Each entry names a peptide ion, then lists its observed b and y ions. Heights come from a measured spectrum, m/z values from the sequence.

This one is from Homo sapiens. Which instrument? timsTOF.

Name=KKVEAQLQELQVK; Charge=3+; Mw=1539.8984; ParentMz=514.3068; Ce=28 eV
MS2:
pk 246.181 59 y2
pk 257.197 57 b2
pk 278.676 102 b5++
pk 342.706 318 b6++
pk 356.266 164 b3
pk 372.716 85 y6++
pk 374.240 29 y3
pk 399.248 210 b7++
pk 429.258 98 y7++
pk 463.277 180 b8++
pk 485.308 189 b4
pk 487.324 412 y4
pk 527.798 34 b9++
pk 528.806 169 y9++
pk 556.345 75 b5
pk 584.340 155 b10++
pk 616.366 1000 y5
pk 648.370 98 b11++
pk 684.404 591 b6
pk 697.904 104 b12++
pk 706.909 130 y12++
pk 744.425 766 y6
pk 797.488 172 b7
pk 857.509 289 y7
pk 925.547 40 b8
pk 985.568 47 y8
pk 1054.589 25 b9
pk 1056.605 31 y9
pk 1167.673 40 b10
pk 1185.647 69 y10
pk 1284.716 32 y11

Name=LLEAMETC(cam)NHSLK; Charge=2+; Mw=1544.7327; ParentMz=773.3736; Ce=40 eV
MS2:
pk 227.175 1000 b2
pk 347.229 656 y3
pk 356.218 795 b3
pk 427.255 338 b4
pk 484.288 470 y4
pk 558.296 483 b5
pk 687.338 470 b6
pk 758.361 404 y6
pk 788.386 457 b7
pk 859.409 569 y7
pk 988.452 649 y8
pk 1062.459 351 b9
pk 1119.492 192 y9
pk 1190.529 556 y10
pk 1319.572 318 y11

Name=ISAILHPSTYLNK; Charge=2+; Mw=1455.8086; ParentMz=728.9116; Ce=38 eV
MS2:
pk 261.156 1000 y2
pk 272.160 422 b3
pk 385.245 517 b4
pk 498.329 327 b5
pk 537.303 473 y4
pk 635.388 426 b6
pk 638.351 375 y5
pk 725.383 265 y6
pk 732.440 120 b7
pk 819.472 113 b8
pk 822.436 255 y7
pk 920.520 265 b9
pk 959.495 255 y8
pk 1072.579 502 y9
pk 1083.583 215 b10
pk 1196.667 196 b11
pk 1256.700 298 y11
pk 1343.732 178 y12

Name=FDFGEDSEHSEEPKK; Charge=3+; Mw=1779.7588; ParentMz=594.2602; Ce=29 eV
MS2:
pk 263.103 667 b2
pk 275.208 819 y2
pk 372.261 522 y3
pk 535.759 1000 y9++
pk 657.794 833 y11++
pk 686.305 572 y12++
pk 717.378 797 y6
pk 759.839 913 y13++
pk 817.352 638 y14++
pk 817.834 739 b14++
pk 854.437 196 y7
pk 927.337 725 b8
pk 983.479 348 y8
pk 1185.538 500 y10
pk 1371.602 326 y12
pk 1409.513 217 b12

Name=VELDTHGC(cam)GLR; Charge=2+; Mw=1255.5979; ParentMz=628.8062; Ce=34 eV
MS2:
pk 229.118 462 b2
pk 288.203 462 y2
pk 457.229 200 b4
pk 558.277 262 b5
pk 562.277 1000 y5
pk 695.336 182 b6
pk 699.336 507 y6
pk 752.357 222 b7
pk 800.383 231 y7
pk 915.410 409 y8
pk 969.409 258 b9
pk 1028.494 289 y9
pk 1157.537 284 y10

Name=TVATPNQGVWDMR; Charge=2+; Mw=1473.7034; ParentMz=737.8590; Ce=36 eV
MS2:
pk 201.123 377 b2
pk 272.160 487 b3
pk 306.159 1000 y2
pk 373.208 246 b4
pk 421.186 303 y3
pk 607.266 303 y4
pk 706.334 452 y5
pk 712.362 272 b7
pk 763.356 118 y6
pk 868.452 193 b9
pk 1005.457 219 y8
pk 1102.510 382 y9
pk 1203.557 211 y10
pk 1274.595 189 y11

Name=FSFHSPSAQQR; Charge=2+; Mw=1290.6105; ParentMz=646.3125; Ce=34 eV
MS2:
pk 235.108 583 b2
pk 431.236 817 y3
pk 519.235 531 b4
pk 606.267 394 b5
pk 686.358 680 y6
pk 773.390 1000 y7
pk 910.449 229 y8
pk 1057.517 406 y9

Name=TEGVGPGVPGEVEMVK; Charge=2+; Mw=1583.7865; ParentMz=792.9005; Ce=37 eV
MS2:
pk 541.262 507 b6
pk 697.352 676 b8
pk 791.397 304 y7
pk 794.404 872 b9
pk 888.450 1000 y8
pk 987.518 196 y9
pk 1141.592 392 y11
pk 1198.614 487 y12

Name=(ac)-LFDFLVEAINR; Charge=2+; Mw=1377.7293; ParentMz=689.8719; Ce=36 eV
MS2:
pk 289.162 485 y2
pk 303.170 309 b2
pk 402.246 268 y3
pk 418.197 522 b3
pk 473.283 250 y4
pk 565.266 684 b4
pk 602.326 456 y5
pk 678.350 206 b5
pk 701.394 1000 y6
pk 777.418 143 b6
pk 814.478 382 y7
pk 906.461 390 b7
pk 961.547 478 y8
pk 1076.573 334 y9
pk 1223.642 221 y10

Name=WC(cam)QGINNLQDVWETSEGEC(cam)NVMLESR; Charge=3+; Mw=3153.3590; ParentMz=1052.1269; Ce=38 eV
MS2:
pk 262.151 564 y2
pk 347.117 536 b2
pk 391.194 629 y3
pk 475.176 307 b3
pk 504.278 636 y4
pk 569.255 371 y9++
pk 635.318 621 y5
pk 645.281 671 b5
pk 662.287 800 y11++
pk 705.803 579 y12++
pk 734.387 278 y6
pk 756.327 793 y13++
pk 759.324 571 b6
pk 820.848 964 y14++
pk 848.429 386 y7
pk 873.367 343 b7
pk 963.422 429 y16++
pk 986.451 286 b8
pk 1008.460 1000 y8
pk 1084.965 793 y18++
pk 1114.510 421 b9
pk 1194.524 343 y10
pk 1229.537 336 b10
pk 1323.567 343 y11
pk 1328.605 443 b11
pk 1410.599 243 y12
pk 1514.685 214 b12
pk 1643.727 536 b13

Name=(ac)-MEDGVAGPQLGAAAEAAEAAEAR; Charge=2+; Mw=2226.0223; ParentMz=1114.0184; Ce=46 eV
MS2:
pk 475.149 962 b4
pk 517.273 528 y5
pk 574.218 708 b5
pk 645.255 500 b6
pk 702.276 1000 b7
pk 1097.493 509 b11
pk 1187.565 481 y13

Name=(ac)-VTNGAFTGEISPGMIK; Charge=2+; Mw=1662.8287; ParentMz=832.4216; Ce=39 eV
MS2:
pk 243.134 363 b2
pk 260.197 526 y2
pk 357.177 339 b3
pk 391.237 331 y3
pk 414.198 286 b4
pk 485.235 628 b5
pk 545.312 335 y5
pk 632.304 278 b6
pk 632.344 1000 y6
pk 733.352 282 b7
pk 745.428 265 y7
pk 790.373 522 b8
pk 874.470 106 y8
pk 919.416 147 b9
pk 931.492 412 y9
pk 1032.500 335 b10
pk 1032.539 331 y10
pk 1119.532 163 b11
pk 1179.608 176 y11
pk 1250.645 359 y12
pk 1307.666 469 y13
pk 1404.646 245 b14
pk 1421.709 188 y14